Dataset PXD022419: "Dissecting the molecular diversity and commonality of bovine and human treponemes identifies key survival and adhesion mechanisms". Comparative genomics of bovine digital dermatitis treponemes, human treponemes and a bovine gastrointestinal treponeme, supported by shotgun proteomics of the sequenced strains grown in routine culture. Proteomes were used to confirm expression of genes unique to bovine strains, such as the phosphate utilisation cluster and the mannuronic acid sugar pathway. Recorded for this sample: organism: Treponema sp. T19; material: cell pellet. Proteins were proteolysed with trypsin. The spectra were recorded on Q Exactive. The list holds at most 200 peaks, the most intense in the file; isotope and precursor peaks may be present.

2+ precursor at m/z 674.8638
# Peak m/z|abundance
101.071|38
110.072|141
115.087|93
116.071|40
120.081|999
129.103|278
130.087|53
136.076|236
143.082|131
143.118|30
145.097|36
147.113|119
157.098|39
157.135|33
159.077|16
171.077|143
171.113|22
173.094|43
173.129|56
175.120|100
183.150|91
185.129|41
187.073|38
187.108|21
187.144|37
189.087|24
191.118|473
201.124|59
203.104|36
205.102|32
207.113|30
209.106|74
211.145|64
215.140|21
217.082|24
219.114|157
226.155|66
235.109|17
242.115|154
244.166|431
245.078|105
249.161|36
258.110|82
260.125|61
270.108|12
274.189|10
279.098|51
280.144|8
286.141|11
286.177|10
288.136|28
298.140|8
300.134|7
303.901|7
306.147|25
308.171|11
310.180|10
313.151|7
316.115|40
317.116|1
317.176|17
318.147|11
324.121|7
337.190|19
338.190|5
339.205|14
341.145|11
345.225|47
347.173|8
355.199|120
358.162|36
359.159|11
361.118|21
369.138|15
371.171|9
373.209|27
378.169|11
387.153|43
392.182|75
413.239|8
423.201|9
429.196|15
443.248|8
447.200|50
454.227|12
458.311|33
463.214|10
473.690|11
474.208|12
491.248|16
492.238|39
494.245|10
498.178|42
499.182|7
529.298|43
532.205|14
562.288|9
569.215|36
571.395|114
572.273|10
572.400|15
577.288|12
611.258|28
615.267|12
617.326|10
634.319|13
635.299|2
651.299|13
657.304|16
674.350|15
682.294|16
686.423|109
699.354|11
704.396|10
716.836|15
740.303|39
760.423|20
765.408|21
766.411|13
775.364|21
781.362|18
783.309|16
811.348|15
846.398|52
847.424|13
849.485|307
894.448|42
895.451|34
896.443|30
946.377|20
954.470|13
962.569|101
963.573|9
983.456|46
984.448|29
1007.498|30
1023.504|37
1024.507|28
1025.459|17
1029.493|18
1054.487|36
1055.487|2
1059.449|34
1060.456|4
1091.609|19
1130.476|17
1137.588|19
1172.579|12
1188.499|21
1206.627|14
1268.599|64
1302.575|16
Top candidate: AADELYDLLAVR - almost certain
Chemical formula: C60H97N15O20 | Monoisotopic mass: 1347.7034 Da | Precursor mass error: +7.1 ppm | Explained intensity: 22% | Bond coverage: 10 of 11 | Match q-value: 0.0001 | Neutral mass: 1347.713 Da | Stretches of unproven order: none
Labelled peaks: 115.087 a2; 136.076 immonium Y; 143.082 b2; 175.120 y1; 258.110 b3; 274.189 y2; 316.115 ADE internal; 317.116 ADE internal+i; 345.225 y3; 358.162 DEL internal; 359.159 a4; 369.138 b4-H2O; 387.153 b4; 392.182 LYD internal; 413.239 DLLA internal; 429.196 ADEL internal; 458.311 y4; 571.395 y5; 572.400 y5+i; 686.423 y6; 849.485 y7; 962.569 y8; 963.573 y8+i; 1091.609 y9
Probable second peptide in the scan: AFSTALYDVAHAC[+57.0215]EIEPK, charge 3, m/z 674.66; its peaks: 147.113 y1; 219.114 b2; 244.166 y2; 306.147 b3; 373.209 y3; 775.364 y6; 1268.599 y11